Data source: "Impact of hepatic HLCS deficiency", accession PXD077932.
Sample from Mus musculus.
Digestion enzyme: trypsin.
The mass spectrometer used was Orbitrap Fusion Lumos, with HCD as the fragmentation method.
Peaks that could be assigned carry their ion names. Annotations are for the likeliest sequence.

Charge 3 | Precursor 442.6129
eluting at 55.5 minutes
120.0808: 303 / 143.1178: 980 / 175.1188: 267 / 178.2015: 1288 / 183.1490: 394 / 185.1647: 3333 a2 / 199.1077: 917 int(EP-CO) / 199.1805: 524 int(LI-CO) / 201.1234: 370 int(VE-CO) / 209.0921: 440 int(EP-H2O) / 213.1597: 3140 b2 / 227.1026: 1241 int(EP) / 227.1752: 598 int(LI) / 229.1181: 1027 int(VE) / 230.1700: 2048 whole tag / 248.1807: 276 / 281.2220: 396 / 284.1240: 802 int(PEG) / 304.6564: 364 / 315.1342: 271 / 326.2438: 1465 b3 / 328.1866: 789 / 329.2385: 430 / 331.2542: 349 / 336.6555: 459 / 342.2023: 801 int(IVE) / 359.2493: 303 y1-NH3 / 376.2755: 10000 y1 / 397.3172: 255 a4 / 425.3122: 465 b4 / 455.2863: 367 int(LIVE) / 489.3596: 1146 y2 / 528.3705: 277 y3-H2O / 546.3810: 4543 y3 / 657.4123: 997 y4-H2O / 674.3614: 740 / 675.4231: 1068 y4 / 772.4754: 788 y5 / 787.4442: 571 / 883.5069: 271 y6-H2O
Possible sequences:
  VLIVEPEGIK[TMT6plex] (prob. 0.99)
Elemental formula: C59[13C]4H109N12[15N]O17
Theoretical neutral mass: 1324.8169 Da
Intensity explained: 83%
Neutral mass: 1324.817 Da
Residues the ladder does not order: V1-L2